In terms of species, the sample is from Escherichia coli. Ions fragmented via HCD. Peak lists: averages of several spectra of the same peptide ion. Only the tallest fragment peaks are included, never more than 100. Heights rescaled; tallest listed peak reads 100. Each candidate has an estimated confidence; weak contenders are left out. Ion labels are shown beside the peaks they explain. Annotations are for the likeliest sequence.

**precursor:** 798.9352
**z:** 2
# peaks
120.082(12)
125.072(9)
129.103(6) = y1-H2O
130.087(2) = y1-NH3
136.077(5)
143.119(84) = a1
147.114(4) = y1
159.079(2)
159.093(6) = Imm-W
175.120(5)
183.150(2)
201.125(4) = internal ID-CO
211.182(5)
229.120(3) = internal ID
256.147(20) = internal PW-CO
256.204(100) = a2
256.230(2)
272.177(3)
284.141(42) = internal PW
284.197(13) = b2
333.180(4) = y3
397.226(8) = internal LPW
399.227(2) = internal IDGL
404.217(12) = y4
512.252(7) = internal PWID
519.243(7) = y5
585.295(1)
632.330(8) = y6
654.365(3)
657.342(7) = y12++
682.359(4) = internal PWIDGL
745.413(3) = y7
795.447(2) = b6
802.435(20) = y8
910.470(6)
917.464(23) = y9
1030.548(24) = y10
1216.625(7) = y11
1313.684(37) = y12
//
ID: [Carbamidomethyl]-LLPWIDGLLDAGEK
Certainty: 99%
Close rivals: none close
Formula: C74H117N17O22
Monoisotopic mass: 1595.8559 Da
Explained intensity: 89%
Bonds covered: 11 of 13
Protein match: Fructose-bisphosphate aldolase class 2 (fbaA, P0AB71)